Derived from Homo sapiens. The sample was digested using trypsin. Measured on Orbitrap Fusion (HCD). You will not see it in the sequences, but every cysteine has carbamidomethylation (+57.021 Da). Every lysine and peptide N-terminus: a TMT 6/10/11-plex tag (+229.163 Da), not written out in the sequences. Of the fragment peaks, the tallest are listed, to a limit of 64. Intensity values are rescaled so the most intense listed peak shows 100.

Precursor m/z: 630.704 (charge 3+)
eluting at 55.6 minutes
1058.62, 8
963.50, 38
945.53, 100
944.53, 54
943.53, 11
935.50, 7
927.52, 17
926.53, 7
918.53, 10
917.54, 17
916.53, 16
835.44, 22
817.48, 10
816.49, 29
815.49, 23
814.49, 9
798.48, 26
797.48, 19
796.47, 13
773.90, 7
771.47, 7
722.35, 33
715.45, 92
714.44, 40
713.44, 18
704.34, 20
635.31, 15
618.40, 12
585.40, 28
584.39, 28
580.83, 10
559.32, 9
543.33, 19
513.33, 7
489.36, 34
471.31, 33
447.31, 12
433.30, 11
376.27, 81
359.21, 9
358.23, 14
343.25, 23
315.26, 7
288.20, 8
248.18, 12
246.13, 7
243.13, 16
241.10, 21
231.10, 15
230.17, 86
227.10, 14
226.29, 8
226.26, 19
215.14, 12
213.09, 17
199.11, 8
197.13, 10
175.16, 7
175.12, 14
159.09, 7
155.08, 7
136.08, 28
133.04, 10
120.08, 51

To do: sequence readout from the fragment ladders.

The neutral mass of the precursor (m/z 630.704, 3+) is 1889.090 Da.

y ions: C-terminus first, starting mass water plus a proton (19.018):
y1 376.27: +357.25 = K(+229.16)
y2 489.36: +113.09 = L/I
y3 618.40: +129.04 = E
y4 715.45: +97.05 = P
Mass difference, last y ion to MH+: 1174.65 = residues not identified by this step

b ladder as read from the N-terminus, with a proton (1.007) as the base:
b1 359.21: +358.20 = E with the terminal +229.16
b3 635.31: +276.10 = perhaps E + F (order unknown)
b4 722.35: +87.04 = S
b5 835.44: +113.09 = L/I
b6 963.50: +128.06 = Q

Given the precursor mass, the b ion at 963.50 and the y ion at 715.45 break bonds that are 212.15 apart: perhaps L/I + V (order unknown)

These steps get as far as E<276.10>SLQ<212.15>PELK, leaving the gaps open. Any L could be I.

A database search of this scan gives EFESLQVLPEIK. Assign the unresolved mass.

276.10: FE, 276.111 by calculation
212.15: VL, 212.152 by calculation
Its calculated mass is 1889.092 Da, and the precursor gives 1889.090.

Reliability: confident
Ions assigned: y1 at 376.27, y2 at 489.36, y3 at 618.40, y4 at 715.45, y4²⁺ at 358.23, b1 at 359.21, b3 at 635.31, b4 at 722.35, b5 at 835.44, b6 at 963.50, b4-H2O at 704.34, a6 at 935.50, imm. F at 120.08, intact tag at 230.17